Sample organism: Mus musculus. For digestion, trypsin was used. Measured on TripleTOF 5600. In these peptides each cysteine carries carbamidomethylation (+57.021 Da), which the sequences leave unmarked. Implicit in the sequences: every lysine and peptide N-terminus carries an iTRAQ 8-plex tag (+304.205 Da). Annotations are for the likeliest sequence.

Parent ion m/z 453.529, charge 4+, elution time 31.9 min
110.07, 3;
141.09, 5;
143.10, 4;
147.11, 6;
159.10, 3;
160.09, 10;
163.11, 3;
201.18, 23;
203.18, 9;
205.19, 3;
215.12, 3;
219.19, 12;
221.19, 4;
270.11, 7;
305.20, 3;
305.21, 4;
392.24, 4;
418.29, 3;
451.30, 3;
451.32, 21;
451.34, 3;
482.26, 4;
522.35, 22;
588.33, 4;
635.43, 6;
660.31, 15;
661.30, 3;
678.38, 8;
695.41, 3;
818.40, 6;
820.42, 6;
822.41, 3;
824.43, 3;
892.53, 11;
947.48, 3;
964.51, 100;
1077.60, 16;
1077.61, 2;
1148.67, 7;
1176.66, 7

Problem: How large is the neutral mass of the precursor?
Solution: 1810.087 Da, the result of (m/z minus 1.00728) times 4.

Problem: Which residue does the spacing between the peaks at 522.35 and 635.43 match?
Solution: The interval measures 113.08 and matches leucine or isoleucine (L/I), residue mass 113.08.

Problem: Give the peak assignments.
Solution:
* 270.11 = PGD internal
* 305.21 = whole tag
* 392.24 = b1
* 451.32 = y1
* 482.26 = PGDIV internal
* 522.35 = y2
* 635.43 = y3
* 678.38 = b3-NH3
* 695.41 = b3
* 947.48 = b6-NH3
* 964.51 = b6
* 1077.60 = b7
* 1148.67 = a8
* 1176.66 = b8

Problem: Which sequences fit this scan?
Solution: SFRPGDIVLAK
Est. probability: 0.99

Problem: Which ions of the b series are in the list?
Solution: b1, b3, b6, b7 and b8.

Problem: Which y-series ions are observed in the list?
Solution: y1, y2 and y3.

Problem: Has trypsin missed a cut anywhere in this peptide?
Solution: The peptide contains none.